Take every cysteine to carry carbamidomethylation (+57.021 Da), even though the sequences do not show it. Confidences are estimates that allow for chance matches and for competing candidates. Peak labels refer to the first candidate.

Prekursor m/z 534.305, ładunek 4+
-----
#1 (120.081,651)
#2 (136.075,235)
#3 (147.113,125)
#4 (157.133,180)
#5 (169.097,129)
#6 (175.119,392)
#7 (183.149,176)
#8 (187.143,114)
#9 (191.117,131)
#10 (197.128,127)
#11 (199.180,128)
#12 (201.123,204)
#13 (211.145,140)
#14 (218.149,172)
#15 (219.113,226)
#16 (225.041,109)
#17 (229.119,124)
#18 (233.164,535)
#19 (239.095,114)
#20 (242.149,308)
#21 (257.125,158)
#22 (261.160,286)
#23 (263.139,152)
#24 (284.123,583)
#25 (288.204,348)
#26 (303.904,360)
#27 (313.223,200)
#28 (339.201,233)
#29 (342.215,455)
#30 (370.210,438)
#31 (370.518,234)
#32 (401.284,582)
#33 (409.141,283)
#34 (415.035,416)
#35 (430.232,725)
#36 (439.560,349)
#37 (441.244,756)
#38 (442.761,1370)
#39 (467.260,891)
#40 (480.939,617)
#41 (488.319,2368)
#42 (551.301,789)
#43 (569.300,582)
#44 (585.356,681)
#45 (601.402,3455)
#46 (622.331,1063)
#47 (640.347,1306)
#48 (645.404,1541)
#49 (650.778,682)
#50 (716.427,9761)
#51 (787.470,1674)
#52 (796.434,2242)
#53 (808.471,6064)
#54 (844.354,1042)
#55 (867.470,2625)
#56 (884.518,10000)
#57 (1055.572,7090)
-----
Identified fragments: 175.12 -> y1 +R | 288.20 -> y2 +I | 401.28 -> y3 +L | 488.32 -> y4 +S | 601.40 -> y5 +L | 716.43 -> y6 +D | 787.47 -> y7 +A | 884.52 -> y8 +P | 442.76 -> y8^2 | 1055.57 -> y10 +GN | 257.13 -> b4 | 370.21 -> b5 +L | 441.24 -> b6 +A | 569.30 -> b8 +AG | 640.35 -> b9 +A | 796.43 -> b11 +VG | 867.47 -> b12 +A | 551.30 -> b8-18 | 622.33 -> b9-18 | 342.22 -> a5 | 169.10 -> PA internal | 201.12 -> LS internal | 229.12 -> DL internal | 242.15 -> AGL internal | 284.12 -> PAD internal
Candidate: AGAGLAAGAVGALVGNPADLSLIR [99%]
Chemical formula: C93H160N28O29
Matched intensity: 73%
Protein: Uncharacterized protein (PPAR00522_LOCUS8147, A0A6U0UXS4)
Location: 109-132
Observed mass: 2133.191 Da
Order not fixed by the main ion series: A1-G4, A7-G8, V10-G11, L13-V14, G15-N16

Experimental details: The sample was sourced from Polytomella sp. SAG 198.80. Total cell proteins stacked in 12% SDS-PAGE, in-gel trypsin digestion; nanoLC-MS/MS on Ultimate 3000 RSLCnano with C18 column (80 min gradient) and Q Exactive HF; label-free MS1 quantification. Sample conditions: strain: SAG 198.80; material: cells; medium: HAP medium with acetate (1 gC/L); time: exponential growth phase. Proteolysis: trypsin. Acquisition was done on Q Exactive HF.